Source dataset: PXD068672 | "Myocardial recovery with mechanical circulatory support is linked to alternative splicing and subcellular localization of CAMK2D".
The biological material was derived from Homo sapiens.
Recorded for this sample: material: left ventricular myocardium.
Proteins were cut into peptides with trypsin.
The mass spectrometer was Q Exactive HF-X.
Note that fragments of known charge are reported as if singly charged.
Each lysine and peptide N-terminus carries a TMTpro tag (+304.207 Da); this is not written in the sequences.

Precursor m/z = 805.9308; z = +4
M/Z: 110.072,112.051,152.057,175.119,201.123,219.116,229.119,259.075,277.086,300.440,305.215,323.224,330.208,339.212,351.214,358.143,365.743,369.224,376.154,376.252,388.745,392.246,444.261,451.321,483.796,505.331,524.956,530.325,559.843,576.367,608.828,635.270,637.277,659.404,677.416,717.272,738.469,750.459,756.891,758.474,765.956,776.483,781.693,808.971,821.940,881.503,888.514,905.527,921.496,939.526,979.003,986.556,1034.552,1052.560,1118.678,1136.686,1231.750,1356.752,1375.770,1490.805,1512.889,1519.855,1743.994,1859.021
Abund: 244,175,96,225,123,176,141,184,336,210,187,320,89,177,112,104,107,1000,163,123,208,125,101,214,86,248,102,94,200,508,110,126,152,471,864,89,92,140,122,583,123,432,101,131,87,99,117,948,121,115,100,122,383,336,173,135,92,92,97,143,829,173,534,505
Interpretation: SIATVEM[+15.9949]VIDGAAGQQLPHKT[+79.9663]PPR (almost certain)
Mass error: -1.0 ppm
Intensity explained: 65%
Bond coverage: 13 of 23
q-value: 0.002
Protein match: Titin (TTN, Q8WZ42)
Organism: Homo sapiens
Peak labels:
| m/z | ion |
|---|---|
| 175.119 | y_1 |
| 369.224 | y_3 |
| 608.828 | y_7++ |
| 821.940 | y_11++ |
| 921.496 | y_14++ |
| 979.003 | y_15++ |
| 392.246 | b_1 |
| 505.331 | b_2 |
| 576.367 | b_3 |
| 677.416 | b_4 |
| 776.483 | b_5 |
| 905.527 | b_6 |
| 1052.560 | b_7 |
| 351.214 | y_3-H2O |
| 1118.678 | y_7-H3PO4 |
| 559.843 | y_7-H3PO4++ |
| 1231.750 | y_8-H3PO4 |
| 1743.994 | y_14-H3PO4 |
| 1859.021 | y_15-H3PO4 |
| 986.556 | y_16-H3PO4++ |
| 659.404 | b_4-H2O |
| 758.474 | b_5-H2O |
| 1034.552 | b_7-H2O |
| 201.123 | internal TV |
| 229.119 | internal VE |
| 259.075 | internal EM[+15.9949]-H2O |
| 277.086 | internal EM[+15.9949] |
| 358.143 | internal VEM[+15.9949]-H2O |
| 376.154 | internal VEM[+15.9949] |
| 110.072 | H immonium |
| 305.215 | intact tag |